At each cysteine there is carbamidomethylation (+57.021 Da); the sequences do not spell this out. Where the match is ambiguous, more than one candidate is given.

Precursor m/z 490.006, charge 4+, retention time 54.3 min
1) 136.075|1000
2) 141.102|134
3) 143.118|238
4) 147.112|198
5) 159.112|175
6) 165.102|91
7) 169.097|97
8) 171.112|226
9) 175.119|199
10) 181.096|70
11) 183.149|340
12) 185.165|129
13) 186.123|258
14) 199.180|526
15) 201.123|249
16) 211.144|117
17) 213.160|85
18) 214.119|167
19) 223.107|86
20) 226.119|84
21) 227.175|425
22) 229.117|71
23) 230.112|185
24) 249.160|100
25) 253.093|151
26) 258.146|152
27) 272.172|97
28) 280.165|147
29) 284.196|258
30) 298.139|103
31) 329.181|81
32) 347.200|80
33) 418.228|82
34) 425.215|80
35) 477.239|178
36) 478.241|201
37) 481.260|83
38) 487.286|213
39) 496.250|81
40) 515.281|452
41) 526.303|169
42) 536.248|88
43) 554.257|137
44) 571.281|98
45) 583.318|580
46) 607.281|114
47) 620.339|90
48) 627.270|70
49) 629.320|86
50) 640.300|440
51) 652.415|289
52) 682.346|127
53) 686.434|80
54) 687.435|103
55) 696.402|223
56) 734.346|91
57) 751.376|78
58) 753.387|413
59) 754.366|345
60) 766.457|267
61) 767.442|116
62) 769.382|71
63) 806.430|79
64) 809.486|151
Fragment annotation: {"immonium Y": 136.075, "y1": 147.112, "y2-NH3": 201.123, "b2": 253.093, "y5^2": 258.146, "int(PAT(fo))": 298.139, "y3-H2O": 329.181, "y4": 418.228, "b9-H2O^2": 481.260, "y5": 515.281, "b5-H2O": 536.248, "b5": 554.257, "b11^2": 583.318, "y6": 629.320, "b6": 682.346}
Peptide call: HDTSLKPISVSYNPAT(fo)AK
Assignment confidence: 35%
Other possibilities: something else (65%)
Neutral mass: 1955.995 Da

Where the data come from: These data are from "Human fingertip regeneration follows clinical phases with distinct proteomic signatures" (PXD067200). Taxonomy: Homo sapiens. Sample conditions: material: wound fluid; clinical group: fingertip amputation wound; treatment: silicone finger cap. Protease used: trypsin. Measured on Q Exactive HF.